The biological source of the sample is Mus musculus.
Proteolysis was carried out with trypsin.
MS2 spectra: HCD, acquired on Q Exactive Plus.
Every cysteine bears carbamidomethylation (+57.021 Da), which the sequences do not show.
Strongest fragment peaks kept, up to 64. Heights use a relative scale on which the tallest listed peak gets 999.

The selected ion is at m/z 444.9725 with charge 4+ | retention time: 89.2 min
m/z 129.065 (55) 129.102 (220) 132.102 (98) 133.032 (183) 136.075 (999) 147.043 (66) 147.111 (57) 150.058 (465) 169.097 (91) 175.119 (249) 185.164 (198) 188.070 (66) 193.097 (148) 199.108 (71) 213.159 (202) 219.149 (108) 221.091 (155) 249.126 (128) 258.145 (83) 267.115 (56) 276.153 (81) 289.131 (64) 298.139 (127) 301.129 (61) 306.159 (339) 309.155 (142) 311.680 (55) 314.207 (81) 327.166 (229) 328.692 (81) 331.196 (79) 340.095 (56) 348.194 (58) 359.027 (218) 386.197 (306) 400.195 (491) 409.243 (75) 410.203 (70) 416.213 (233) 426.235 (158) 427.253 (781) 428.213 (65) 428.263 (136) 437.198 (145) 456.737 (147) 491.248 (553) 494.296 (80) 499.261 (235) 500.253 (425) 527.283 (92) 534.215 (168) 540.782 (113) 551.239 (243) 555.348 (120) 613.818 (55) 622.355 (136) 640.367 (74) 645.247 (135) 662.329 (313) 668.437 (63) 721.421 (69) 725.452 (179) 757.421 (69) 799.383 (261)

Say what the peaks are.
175.119: y1, 306.159: y2, 437.198: y3, 551.239: y4, 499.261: b4, 662.329: b5, 799.383: b6, 400.195: b6++, 456.737: b7++, 500.253: b8++, 613.818: b10++, 289.131: y2-NH3, 534.215: y4-NH3, 540.782: b9-H2O++, 301.129: internal YH, 136.075: imm Y

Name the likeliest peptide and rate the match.
NRLDYHISVQNMMR
Chance of being right: 0.99
Could also be: -
Likely co-fragmented peptide: YGLKPPTL, 2+, precursor 444.76. Ions: 132.102: y1, 221.091: b2, 427.253: y4, 555.348: y5, 668.437: y6, 725.452: y7, 757.421: b7